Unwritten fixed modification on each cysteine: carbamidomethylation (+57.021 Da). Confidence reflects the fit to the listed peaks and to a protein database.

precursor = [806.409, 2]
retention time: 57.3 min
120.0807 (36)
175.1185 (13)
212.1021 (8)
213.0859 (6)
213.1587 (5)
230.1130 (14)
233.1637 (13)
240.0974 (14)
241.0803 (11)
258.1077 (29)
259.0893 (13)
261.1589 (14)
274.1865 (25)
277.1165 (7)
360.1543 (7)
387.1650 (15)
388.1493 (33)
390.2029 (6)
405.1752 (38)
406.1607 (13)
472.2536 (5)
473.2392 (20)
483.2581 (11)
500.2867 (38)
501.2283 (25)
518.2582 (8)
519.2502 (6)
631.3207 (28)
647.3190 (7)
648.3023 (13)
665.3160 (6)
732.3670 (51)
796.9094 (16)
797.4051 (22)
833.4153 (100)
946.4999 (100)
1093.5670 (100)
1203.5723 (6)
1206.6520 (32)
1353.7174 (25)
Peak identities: 833.4153 -> y7, 946.4999 -> y8, 1093.5670 -> y9, 732.3670 -> y6, 405.1752 -> b3, 120.0807 -> Imm-F, 388.1493 -> b3-17, 1206.6520 -> y10, 258.1077 -> b2, 631.3207 -> y5, 501.2283 -> b4-17, 1353.7174 -> y11, 274.1865 -> y2, 797.4051 -> precursor-17(2+), 796.9094 -> precursor-18(2+), 387.1650 -> b3-18, 240.0974 -> b2-18, 230.1130 -> a2, 261.1589 -> internal FL, 648.3023 -> b5-17, 233.1637 -> internal FL-28, 175.1185 -> y1, 483.2581 -> y4-17, 241.0803 -> b2-17, 518.2582 -> b4, 647.3190 -> b5-18, 277.1165 -> internal EF, 390.2029 -> internal EFL
Putative IDs: {"QEFLFLTTMPEVR picked at isotope +1": "90%"}
Explained intensity: 86%

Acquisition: Source organism: Homo sapiens. The sample was digested using trypsin. Spectra were acquired by HCD fragmentation.